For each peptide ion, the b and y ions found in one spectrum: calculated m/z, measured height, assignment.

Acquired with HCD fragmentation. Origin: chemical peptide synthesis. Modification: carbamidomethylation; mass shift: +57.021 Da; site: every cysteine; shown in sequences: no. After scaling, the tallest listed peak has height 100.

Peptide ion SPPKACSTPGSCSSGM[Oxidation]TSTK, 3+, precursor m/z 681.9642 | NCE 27
147.113	7	y1
185.092	15	b2
415.197	7	b8^2
487.700	6	y9^2
608.253	100	y12^2
640.297	18	y6
658.776	7	y13^2
727.329	19	y7
814.361	27	y8
829.387	46	b8
930.400	15	y18^2
974.392	11	y9
1118.445	7	y11
1215.498	18	y12

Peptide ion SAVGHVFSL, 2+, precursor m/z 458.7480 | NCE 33
110.071	25	imm. H
132.102	94	y1
159.076	100	b2
219.134	82	y2
226.616	2	b5^2
258.145	4	b3
276.150	10	b6^2
315.166	1	b4
379.713	2	y7^2
415.232	1	y8^2
452.225	69	b5
465.271	5	y4
551.294	70	b6
602.330	12	y5
659.351	24	y6
698.362	31	b7
758.420	31	y7
785.394	12	b8
829.457	4	y8

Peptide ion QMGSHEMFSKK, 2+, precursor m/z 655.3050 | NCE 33
147.113	100	y1
260.106	9	b2
275.208	23	y2
362.240	20	y3
453.729	20	y7^2
509.308	15	y4
525.755	27	y9^2
582.252	10	b10^2
591.276	28	y10^2
640.349	29	y5
670.261	10	b6
769.391	27	y6
906.450	20	y7
993.482	8	y8
1035.402	10	b9
1050.504	66	y9
1163.497	12	b10
1181.544	13	y10

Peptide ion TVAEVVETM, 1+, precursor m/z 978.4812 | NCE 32
150.058	8	y1
201.123	41	b2
251.106	16	y2
272.160	32	b3
401.203	100	b4
500.271	44	b5
599.340	8	b6
728.383	3	b7

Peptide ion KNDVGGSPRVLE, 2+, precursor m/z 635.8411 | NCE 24
148.060	5	y1
243.145	25	b2
261.145	6	y2
358.172	50	b3
360.213	1	y3
456.238	5	b9^2
457.241	42	b4
505.773	10	b10^2
514.262	8	b5
516.314	1	y4
562.315	69	b11^2
571.794	7	y11^2
613.367	25	y5
658.315	12	b7
700.399	9	y6
757.420	18	y7
814.442	100	y8
913.510	36	y9
1028.537	33	y10
1142.580	58	y11

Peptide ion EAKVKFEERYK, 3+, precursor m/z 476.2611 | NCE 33
147.113	21	y1
201.087	6	b2
233.642	7	y3^2
298.164	25	y4^2
310.176	13	y2
352.211	2	b6^2
362.685	10	y5^2
416.732	1	b7^2
436.219	62	y6^2
466.277	26	y3
500.267	84	y7^2
549.801	67	y8^2
556.345	2	b5
559.304	9	b9^2
595.320	81	y4
613.848	39	y9^2
640.835	34	b10^2
649.367	23	y10^2
703.414	1	b6
724.362	88	y5
832.456	1	b7
871.431	100	y6
999.526	23	y7
1098.594	10	y8

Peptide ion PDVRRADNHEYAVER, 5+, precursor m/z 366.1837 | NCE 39
175.119	100	y1
213.087	21	b2
304.162	94	y2
308.826	2	b8^3
312.682	3	b5^2
354.513	4	b9^3
397.527	5	b10^3
403.230	56	y3
405.714	90	b7^2
452.220	4	y7^2
462.736	97	b8^2
474.267	31	y4
531.265	29	b9^2
595.787	9	b10^2
637.330	8	y5
924.465	4	b8

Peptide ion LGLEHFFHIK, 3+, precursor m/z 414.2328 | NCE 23
147.113	6	y1
171.113	4	b2
260.197	3	y2
346.200	2	y5^2
479.251	4	y7^2
491.251	4	b8^2
535.793	15	y8^2
544.324	2	y4
564.303	100	y9^2
691.393	4	y5
828.452	2	y6
981.494	2	b8

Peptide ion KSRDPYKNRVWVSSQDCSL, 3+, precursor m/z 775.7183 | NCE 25
132.102	13	y1
219.134	48	y2
379.165	28	y3
487.262	45	b4
494.192	11	y4
573.312	9	b9^2
622.250	5	y5
622.847	11	b10^2
709.282	5	y6
715.886	20	b11^2
765.420	69	b12^2
796.314	6	y7
808.936	13	b13^2
852.452	14	b14^2
895.383	4	y8
916.482	50	b15^2
919.946	27	y15^2
973.995	100	b16^2
1054.010	18	b17^2
1097.526	13	b18^2

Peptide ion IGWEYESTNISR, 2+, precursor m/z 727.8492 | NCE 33
171.113	6	b2
175.119	9	y1
262.151	17	y2
357.192	21	b3
375.235	6	y3
485.235	1	y8^2
486.235	17	b4
489.278	10	y4
549.757	1	y9^2
590.326	14	y5
642.796	2	y10^2
649.298	2	b5
677.358	56	y6
778.341	1	b6
806.400	60	y7
865.373	1	b7
969.464	100	y8
1098.506	54	y9
1284.585	5	y10
1341.607	25	y11

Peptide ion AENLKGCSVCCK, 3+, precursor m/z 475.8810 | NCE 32
147.113	19	y1
201.087	45	b2
307.143	31	y2
315.130	6	b3
467.174	46	y3
499.714	67	y8^2
556.256	23	y9^2
566.242	14	y4
613.278	63	y10^2
653.275	23	y5
677.799	17	y11^2
813.305	16	y6
870.327	100	y7
998.422	34	y8